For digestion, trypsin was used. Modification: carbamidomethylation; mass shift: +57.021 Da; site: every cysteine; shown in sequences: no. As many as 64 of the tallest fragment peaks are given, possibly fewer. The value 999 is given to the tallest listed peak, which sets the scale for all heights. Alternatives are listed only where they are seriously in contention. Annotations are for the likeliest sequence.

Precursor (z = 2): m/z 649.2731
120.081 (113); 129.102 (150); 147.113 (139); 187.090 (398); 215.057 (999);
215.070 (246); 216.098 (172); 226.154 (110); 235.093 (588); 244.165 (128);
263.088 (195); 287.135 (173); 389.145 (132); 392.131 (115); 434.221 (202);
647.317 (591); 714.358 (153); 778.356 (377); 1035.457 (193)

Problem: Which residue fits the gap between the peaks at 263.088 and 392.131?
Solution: Gap: 129.043 | Match: glutamate (E) | Residue mass: 129.043

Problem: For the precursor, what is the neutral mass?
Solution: First m/z − 1.00728, then × 2: 1296.532 Da.

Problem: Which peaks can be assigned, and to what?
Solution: y1 (147.113); y2 (244.165); y6 (647.317); y7 (778.356); y9 (1035.457); b2 (263.088); b3 (392.131); y1-H2O (129.102); y2-H2O (226.154); y5-NH3++ (287.135); y7-CH4SO (714.358); a2 (235.093); internal MEQ (389.145)

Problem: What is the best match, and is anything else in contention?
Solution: MMEQMGQAM(+15.99)PK 98%